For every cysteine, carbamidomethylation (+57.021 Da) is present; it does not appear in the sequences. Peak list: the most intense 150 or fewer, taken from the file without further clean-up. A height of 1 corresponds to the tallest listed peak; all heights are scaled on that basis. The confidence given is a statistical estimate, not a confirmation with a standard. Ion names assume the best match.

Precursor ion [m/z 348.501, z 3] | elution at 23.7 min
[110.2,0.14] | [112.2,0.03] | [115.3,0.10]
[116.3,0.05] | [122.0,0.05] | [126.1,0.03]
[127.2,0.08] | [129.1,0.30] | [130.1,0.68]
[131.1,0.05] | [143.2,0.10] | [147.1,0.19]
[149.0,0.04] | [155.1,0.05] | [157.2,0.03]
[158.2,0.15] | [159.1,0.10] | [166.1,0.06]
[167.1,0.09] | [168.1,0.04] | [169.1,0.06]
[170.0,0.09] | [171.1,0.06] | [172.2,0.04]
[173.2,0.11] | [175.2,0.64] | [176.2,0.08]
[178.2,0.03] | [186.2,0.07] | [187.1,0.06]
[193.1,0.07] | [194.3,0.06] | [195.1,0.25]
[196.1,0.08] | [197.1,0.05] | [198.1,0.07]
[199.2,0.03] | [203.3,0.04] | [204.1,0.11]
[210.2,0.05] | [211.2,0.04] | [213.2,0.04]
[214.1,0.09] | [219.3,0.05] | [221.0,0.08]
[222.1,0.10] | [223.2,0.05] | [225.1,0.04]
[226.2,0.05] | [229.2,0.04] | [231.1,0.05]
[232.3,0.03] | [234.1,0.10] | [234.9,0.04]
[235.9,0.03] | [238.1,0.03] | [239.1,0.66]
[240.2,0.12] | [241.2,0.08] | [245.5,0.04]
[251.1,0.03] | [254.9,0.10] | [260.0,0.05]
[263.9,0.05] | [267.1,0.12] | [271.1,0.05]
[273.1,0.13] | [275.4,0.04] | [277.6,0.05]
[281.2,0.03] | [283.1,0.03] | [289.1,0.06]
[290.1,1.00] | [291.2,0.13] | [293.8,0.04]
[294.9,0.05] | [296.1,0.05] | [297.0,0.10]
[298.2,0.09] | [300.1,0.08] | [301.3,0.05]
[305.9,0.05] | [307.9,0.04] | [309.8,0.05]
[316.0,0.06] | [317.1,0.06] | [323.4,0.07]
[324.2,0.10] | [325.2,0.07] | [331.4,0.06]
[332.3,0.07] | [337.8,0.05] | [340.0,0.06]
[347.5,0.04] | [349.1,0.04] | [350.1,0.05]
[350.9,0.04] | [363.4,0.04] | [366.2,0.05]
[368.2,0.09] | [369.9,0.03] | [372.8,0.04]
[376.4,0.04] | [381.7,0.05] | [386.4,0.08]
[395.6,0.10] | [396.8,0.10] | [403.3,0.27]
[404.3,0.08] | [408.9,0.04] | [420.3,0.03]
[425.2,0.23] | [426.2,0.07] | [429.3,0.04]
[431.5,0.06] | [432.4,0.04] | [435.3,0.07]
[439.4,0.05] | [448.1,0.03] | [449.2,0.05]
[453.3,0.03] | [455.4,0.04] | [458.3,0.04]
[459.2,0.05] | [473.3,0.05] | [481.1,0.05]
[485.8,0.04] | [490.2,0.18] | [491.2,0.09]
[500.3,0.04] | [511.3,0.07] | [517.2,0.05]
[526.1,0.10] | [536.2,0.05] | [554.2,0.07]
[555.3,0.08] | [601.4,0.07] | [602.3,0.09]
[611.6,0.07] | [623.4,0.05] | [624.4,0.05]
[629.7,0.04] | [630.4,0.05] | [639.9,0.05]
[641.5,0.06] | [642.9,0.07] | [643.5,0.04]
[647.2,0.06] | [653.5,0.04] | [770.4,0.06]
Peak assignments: imm(H) (110.2) | imm(W) (159.1) | y1 (175.2) | b2-18 (221.0) | b2 (239.1) | y2-17 (273.1) | y2 (290.1) | y3 (403.3) | y3 13C (404.3) | b3 (425.2) | b3 13C (426.2) | y4 (490.2) | b4 (554.2)
Best match: THWESLDR
ID confidence: secure, 99%
Modified residues: none
Calculated mass: 1042.4832 Da
Bond coverage: 6 of 7
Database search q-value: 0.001
Neutral mass: 1042.481 Da
Residues whose order the peaks leave open: T1-H2

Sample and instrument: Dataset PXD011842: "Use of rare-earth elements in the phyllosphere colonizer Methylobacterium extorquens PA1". Origin (species): Methylorubrum extorquens PA1. The sample: strain: PA1; material: bacterial cells. The sample was digested using trypsin. Note that the data were acquired on Orbitrap Fusion with HCD fragmentation. Expect fragment mass errors of up to 0.5 m/z.